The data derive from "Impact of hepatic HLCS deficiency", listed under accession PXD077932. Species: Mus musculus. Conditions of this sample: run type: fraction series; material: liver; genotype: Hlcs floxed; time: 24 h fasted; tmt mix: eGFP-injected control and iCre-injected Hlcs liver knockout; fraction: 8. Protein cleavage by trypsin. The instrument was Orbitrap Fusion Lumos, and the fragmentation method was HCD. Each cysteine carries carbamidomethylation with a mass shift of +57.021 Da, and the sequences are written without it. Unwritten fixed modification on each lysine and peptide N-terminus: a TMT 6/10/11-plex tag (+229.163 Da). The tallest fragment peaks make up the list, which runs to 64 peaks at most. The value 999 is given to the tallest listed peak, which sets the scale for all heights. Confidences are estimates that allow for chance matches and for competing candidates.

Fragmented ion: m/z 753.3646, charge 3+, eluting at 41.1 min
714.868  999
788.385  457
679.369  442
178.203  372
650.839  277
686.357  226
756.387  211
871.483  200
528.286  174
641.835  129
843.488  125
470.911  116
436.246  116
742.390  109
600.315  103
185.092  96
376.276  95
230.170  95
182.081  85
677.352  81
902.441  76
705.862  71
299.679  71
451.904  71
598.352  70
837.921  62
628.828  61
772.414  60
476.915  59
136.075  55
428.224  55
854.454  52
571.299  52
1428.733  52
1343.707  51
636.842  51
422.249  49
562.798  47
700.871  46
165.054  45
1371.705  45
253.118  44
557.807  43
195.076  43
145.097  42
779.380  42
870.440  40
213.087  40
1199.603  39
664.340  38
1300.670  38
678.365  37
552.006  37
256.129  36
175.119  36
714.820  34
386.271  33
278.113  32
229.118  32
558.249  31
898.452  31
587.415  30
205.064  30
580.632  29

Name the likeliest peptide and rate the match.
RPDSSVPSSGTAGM(+15.99)VETTAY (99%)

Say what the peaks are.
714.868: b13++
788.385: b14++
650.839: b11++
686.357: b12++
871.483: b6
528.286: b8++
641.835: b11-H2O++
843.488: a6
436.246: b6++
600.315: b10++
185.092: internal-PS
230.170: cleaved tag
182.081: y1
677.352: b12-H2O++
902.441: b16++
705.862: b13-H2O++
299.679: b3++
598.352: b3
837.921: b15++
772.414: b5
136.075: immonium Y
854.454: b6-NH3
1428.733: b13
1343.707: a12
562.798: b9-H2O++
1371.705: b12
253.118: y2
779.380: b14-H2O++
213.087: internal-PD
1300.670: b11
386.271: b1
229.118: internal-VE
205.064: internal-GM(+15.99)

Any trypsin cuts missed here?
The peptide contains none.

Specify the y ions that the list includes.
y1 and y2.

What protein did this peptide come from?
Complement C5 (C5, P06684), residues 1238 to 1257.